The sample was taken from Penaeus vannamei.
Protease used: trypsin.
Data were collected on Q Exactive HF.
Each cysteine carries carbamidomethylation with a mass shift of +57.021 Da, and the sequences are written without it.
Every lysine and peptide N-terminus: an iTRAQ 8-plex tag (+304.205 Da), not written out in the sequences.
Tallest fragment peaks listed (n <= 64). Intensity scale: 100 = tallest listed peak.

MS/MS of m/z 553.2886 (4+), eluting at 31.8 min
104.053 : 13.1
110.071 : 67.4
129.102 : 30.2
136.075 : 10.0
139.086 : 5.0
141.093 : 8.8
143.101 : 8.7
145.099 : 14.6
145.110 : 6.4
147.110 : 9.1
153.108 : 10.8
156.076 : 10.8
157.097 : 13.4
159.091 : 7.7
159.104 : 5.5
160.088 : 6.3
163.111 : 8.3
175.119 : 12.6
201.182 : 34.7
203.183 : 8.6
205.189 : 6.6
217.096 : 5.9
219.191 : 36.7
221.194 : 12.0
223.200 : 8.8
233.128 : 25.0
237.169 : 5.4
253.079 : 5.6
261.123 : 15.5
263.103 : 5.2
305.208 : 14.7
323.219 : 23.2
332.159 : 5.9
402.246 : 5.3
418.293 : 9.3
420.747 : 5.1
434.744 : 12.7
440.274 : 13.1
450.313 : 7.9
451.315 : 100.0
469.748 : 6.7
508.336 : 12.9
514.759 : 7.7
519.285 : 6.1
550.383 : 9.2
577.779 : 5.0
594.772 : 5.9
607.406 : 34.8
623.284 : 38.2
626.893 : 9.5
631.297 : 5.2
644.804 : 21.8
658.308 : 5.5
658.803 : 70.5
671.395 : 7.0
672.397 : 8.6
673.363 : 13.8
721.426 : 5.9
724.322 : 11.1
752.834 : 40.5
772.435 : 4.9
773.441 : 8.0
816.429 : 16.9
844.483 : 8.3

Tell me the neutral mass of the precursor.
2209.125 Da, where the mass equals 4 times (m/z − 1.00728).

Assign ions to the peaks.
ion	m/z
M immonium	104.05
H immonium	110.07
int(GV-CO)	129.10
int(GV)	157.10
b1+	418.29
y1+	451.32
b6++	514.76
y2+	550.38
b7++	594.77
y3+	607.41
b8++	623.28
b9++	658.80
b10++	724.32
b11++	752.83
b4+	816.43

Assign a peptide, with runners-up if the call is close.
ICTHPDCGAMGVGVK [firm, 99%]

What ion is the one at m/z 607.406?
Peak at m/z 607.406, assigned y3+: the last 3 residues (GVK), charge 1+.

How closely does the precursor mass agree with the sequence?
Expected m/z 553.2890; deviation -0.6 ppm.

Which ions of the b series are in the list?
b1, b4, b6, b7, b8, b9, b10 and b11.